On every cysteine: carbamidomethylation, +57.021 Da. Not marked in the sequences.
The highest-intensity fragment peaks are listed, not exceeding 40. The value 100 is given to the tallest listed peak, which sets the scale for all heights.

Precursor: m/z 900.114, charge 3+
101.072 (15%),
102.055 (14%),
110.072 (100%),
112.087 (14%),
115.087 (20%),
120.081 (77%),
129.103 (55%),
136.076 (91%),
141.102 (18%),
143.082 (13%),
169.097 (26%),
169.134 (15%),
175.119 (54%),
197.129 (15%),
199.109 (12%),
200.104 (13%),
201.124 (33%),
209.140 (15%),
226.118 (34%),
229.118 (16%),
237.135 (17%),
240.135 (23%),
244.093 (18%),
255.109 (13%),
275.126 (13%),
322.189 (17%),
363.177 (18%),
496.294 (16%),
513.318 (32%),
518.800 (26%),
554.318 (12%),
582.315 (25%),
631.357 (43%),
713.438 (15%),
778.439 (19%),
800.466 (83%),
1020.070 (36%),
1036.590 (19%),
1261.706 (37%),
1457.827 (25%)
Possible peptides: {"SGYGQS[Phospho]PPLHHPVPQHVSTVPQLR": "moderate, 65%", "S[Phospho]GYGQSPPLHHPVPQHVSTVPQLR": "very low, 15%", "SGY[Phospho]GQSPPLHHPVPQHVSTVPQLR": "very low, 10%"}
Protein: Protein YIF1 (yif1, Q7SI28)
Measured neutral mass: 2697.320 Da
Ion assignments (top candidate):
mz,ion
101.07,immonium Q
110.07,immonium H
112.09,immonium R-NH3
136.08,immonium Y
169.13,int(PV-CO)
175.12,y1
197.13,int(PV)
201.12,int(TV)
209.14,int(HV-CO)
226.12,int(PQ)
237.14,int(HV)
275.13,int(HH)
363.18,int(PQH)
496.29,y4-NH3
513.32,y4
518.80,y9++
582.32,int(PPLHH)
631.36,y11++
713.44,y6
800.47,y7
1020.07,y18++
1036.59,y9
1261.71,y11
1457.83,y13

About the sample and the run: The sample analysed here came from Neurospora crassa. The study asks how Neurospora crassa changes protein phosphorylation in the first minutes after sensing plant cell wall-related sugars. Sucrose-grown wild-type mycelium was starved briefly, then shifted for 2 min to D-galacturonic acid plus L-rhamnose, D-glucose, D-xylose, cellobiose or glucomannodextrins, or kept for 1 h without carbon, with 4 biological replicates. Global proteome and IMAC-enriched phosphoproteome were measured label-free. Experimental condition: strain: FGSC 2489; genotype: wild type; medium: Vogel's salts, pre-grown on 2% sucrose; treatment: D-xylose; dose: 2 mM; time: 2 minute; extract: IMAC phosphopeptide enrichment. Digested with trypsin. Acquired on Q Exactive.